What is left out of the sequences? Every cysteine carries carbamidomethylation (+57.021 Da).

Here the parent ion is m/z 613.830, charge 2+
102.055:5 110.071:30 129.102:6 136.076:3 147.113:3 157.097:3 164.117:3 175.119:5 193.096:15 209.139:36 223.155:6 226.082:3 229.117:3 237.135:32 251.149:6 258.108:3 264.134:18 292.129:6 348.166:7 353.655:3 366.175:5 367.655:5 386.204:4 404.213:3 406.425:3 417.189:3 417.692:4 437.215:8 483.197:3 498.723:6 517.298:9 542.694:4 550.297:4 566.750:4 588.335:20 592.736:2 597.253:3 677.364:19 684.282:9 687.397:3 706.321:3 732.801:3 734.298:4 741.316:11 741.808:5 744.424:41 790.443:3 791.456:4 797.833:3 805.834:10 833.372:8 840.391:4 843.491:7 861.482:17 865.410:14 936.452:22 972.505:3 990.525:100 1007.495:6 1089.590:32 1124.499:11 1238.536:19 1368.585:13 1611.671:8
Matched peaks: 102.06 immonium E | 110.07 immonium H | 136.08 immonium Y | 175.12 y1 | 209.14 a2 | 229.12 VE internal | 237.14 b2 | 348.17 b3-H2O | 366.18 b3 | 437.22 b4 | 550.30 b5 | 677.36 y5 | 790.44 y6 | 861.48 y7 | 972.51 y8-H2O | 990.53 y8 | 1089.59 y9
Sequences that fit:
#1 HVEALPLYER - 0.99
Molecular formula: C56H87N15O16
Monoisotopic mass: 1225.6455 Da
Explained intensity: 47%
Observed mass: 1225.645 Da

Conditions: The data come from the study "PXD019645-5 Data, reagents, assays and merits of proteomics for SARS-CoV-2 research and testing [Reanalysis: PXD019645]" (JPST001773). Proteins were proteolysed with trypsin. Recorded on Orbitrap Fusion Lumos.